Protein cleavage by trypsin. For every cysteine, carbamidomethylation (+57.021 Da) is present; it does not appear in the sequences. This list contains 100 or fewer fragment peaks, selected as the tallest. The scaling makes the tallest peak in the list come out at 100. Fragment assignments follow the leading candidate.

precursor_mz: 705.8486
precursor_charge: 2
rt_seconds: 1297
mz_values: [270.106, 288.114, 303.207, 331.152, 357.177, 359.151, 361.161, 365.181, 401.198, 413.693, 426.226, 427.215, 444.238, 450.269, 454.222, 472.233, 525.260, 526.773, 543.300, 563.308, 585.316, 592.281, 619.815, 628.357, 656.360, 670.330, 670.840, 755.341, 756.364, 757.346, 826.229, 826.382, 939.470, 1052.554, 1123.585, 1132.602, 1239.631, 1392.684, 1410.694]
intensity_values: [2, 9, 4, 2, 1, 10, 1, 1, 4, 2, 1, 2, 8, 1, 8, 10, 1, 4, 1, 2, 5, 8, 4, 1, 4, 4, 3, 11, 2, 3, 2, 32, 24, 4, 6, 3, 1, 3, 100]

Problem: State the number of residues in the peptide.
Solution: The peptide is 12 residues long.

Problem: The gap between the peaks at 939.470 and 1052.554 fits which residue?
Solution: Gap: 113.084 | Match: leucine or isoleucine (L/I) | Residue mass: 113.084

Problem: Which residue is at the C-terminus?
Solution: Arginine, i.e. R.

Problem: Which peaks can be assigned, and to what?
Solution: 1410.694 prec | 826.382 y6 | 939.470 y7 | 755.341 y5 | 472.233 b5 | 359.151 b4 | 288.114 b3 | 592.281 y4 | 444.238 a5 | 454.222 b5-H2O | 1123.585 y9 | 585.316 b6 | 619.815 y10++ | 401.198 internal TDAL | 1052.554 y8 | 526.773 y8++ | 670.330 y11++ | 303.207 y2 | 656.360 b7 | 270.106 b3-H2O | 413.693 y6++ | 628.357 a7

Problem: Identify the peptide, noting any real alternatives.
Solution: ATDALLAYCEKR
Confidence: near certain, 99%

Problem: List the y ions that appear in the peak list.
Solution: y2, y4, y5, y6, y7, y8, y9, y10 and y11.